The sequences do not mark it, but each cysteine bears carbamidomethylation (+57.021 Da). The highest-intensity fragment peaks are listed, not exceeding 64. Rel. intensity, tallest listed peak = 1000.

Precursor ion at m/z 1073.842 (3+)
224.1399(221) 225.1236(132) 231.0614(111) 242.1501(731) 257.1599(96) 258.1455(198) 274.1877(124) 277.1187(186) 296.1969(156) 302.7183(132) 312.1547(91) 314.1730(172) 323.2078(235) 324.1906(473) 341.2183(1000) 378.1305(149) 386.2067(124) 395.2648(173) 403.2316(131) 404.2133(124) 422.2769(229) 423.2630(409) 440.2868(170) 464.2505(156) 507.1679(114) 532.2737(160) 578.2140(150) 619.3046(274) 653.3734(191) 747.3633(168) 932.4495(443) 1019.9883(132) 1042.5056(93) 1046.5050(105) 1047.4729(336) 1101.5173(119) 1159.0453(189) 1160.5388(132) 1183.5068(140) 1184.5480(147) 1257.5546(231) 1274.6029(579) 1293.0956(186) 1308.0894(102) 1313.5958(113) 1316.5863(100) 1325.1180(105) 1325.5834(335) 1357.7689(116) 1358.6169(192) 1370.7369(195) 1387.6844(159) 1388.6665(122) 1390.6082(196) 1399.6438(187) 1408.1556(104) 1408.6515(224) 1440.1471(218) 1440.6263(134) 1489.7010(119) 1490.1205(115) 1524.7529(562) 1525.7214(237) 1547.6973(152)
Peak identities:
- y3, 404.2133
- y4, 532.2737
- y5, 619.3046
- y6, 747.3633
- y8, 932.4495
- y9, 1047.4729
- y10, 1160.5388
- y11, 1274.6029
- y12, 1387.6844
- y13, 1524.7529
- y18^2+, 1019.9883
- y19^2+, 1101.5173
- y24^2+, 1390.6082
- y25^2+, 1440.1471
- y26^2+, 1489.7010
- b2, 242.1501
- b3, 341.2183
- b4, 440.2868
- b25^2+, 1408.6515
- y2-H2O, 257.1599
- y2-NH3, 258.1455
- y3-H2O, 386.2067
- y11-NH3, 1257.5546
- y23-NH3^2+, 1316.5863
- y24-CH4SO^2+, 1358.6169
- y25-CH4SO^2+, 1408.1556
- b2-H2O, 224.1399
- b2-NH3, 225.1236
- b3-H2O, 323.2078
- b3-NH3, 324.1906
- b4-H2O, 422.2769
- b4-NH3, 423.2630
- b25-H2O^2+, 1399.6438
Putative peptide: QLVVMGEM[Oxidation]NYGENTIHININ[Deamidated]GQQSQEQK
ID confidence: very likely
Other possibilities: QLVVM[Oxidation]GEMNYGENTIHININ[Deamidated]GQQSQEQK (long shot)
Mods: oxidation on M8 and deamidation on N20
Chemical formula: C134H215N39O49S2
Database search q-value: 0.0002
Species: Caenorhabditis elegans

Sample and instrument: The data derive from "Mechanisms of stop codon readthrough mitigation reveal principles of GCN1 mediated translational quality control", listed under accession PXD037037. Organisms in this study: Caenorhabditis elegans and Homo sapiens. Protein digestion was performed with trypsin. Tandem mass spectra were obtained on Q Exactive HF by means of HCD fragmentation.